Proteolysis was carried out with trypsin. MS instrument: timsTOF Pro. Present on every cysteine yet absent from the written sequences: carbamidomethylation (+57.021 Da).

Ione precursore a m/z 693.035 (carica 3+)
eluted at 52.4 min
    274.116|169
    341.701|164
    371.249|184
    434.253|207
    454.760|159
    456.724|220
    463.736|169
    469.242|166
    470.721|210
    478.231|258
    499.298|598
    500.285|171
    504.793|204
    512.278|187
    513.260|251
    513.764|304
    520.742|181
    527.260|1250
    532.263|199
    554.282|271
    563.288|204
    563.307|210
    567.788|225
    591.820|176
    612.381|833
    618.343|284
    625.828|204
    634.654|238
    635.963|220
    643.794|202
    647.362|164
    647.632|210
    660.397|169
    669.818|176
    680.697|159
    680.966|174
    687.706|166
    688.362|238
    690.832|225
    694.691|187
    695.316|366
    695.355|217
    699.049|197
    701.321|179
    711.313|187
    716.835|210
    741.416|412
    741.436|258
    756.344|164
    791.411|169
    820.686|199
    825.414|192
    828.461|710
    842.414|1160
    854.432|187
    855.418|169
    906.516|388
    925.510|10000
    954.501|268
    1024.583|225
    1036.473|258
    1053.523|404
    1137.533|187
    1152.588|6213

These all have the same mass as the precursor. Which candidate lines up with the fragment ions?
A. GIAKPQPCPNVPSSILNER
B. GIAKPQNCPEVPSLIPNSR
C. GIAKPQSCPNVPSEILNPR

Answer: C
Matched ions (b and y): 2 for A, 1 for B and 13 for C.

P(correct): 99%
Interpreted peaks:
925.51	y8+
1152.59	b11+
527.26	b10++
842.41	b8+
612.38	y5+
828.46	y7+
499.30	y4+
741.42	y6+
1053.52	b10+
618.34	y11++
1036.47	b10-NH3+
567.79	b11-H2O++
1024.58	y9+
854.43	y15++
341.70	b7++